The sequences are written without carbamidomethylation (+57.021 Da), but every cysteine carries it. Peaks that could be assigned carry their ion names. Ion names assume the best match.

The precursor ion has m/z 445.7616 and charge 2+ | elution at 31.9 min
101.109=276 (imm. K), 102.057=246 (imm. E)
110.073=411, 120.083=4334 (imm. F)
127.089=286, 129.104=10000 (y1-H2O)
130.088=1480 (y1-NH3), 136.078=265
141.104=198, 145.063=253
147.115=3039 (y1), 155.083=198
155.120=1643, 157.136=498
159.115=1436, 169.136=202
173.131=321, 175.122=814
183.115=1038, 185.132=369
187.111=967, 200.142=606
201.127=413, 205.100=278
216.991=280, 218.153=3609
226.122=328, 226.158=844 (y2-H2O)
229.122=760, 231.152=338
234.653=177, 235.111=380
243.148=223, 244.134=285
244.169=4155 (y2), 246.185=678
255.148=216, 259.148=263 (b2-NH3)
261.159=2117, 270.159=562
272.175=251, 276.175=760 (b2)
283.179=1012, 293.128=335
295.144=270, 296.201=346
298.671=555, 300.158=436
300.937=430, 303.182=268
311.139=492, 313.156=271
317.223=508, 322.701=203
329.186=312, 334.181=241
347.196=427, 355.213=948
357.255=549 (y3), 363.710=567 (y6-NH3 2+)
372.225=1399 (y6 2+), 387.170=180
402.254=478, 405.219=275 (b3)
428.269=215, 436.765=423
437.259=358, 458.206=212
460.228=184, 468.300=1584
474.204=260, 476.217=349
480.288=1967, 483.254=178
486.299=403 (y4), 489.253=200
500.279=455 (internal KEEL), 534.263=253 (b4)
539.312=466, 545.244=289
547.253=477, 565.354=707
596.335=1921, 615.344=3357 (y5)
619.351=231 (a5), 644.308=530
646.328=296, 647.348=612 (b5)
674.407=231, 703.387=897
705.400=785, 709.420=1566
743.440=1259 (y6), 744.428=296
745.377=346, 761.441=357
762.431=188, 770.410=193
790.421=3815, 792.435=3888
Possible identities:
  FKEELPK: 90%
PTMs: none
Calculated mass: 889.4909 Da
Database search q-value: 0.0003
From protein: Hydroxymethylglutaryl-CoA synthase (RAK27_11100, A0AAW9K688)
Residues: 351-357
Protein's organism: Carnobacterium maltaromaticum
Neutral mass: 889.509 Da
Residues the ladder does not order: none

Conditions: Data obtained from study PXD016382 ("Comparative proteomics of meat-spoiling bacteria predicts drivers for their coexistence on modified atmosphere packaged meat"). Digestion protease: trypsin. Peptides were fragmented with HCD and the spectra were recorded on Q Exactive HF-X.